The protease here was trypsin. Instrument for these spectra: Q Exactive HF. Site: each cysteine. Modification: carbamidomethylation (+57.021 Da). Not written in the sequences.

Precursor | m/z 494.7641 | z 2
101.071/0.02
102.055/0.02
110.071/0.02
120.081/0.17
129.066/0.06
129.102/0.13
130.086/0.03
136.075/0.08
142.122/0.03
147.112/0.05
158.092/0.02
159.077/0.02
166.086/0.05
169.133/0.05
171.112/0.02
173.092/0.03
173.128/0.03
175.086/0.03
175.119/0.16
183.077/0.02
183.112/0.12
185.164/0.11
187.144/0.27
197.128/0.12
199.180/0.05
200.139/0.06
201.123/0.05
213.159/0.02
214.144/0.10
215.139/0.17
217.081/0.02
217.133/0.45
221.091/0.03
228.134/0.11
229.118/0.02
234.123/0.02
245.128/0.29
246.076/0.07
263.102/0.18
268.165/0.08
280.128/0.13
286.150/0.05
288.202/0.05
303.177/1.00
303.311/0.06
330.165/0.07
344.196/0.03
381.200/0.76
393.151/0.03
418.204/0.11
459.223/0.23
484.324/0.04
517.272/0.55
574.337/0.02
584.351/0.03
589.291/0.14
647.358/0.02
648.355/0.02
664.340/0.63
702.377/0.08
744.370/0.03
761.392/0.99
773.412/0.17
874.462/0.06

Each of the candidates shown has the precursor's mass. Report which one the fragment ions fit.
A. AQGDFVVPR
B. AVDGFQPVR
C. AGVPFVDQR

(C)

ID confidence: 0.99
Fragment annotation: 101.071: a2 | 120.081: imm. F | 129.066: b2 | 158.092: y1-NH3 | 169.133: int(VP-CO) | 175.119: y1 | 197.128: int(VP) | 200.139: a3 | 217.133: int(PF-CO) | 228.134: b3 | 245.128: int(PF) | 286.150: y2-NH3 | 303.177: y2 | 344.196: int(VPF) | 381.200: y6++ | 418.204: y3 | 459.223: int(PFVD) | 517.272: y4 | 664.340: y5 | 744.370: y6-NH3 | 761.392: y6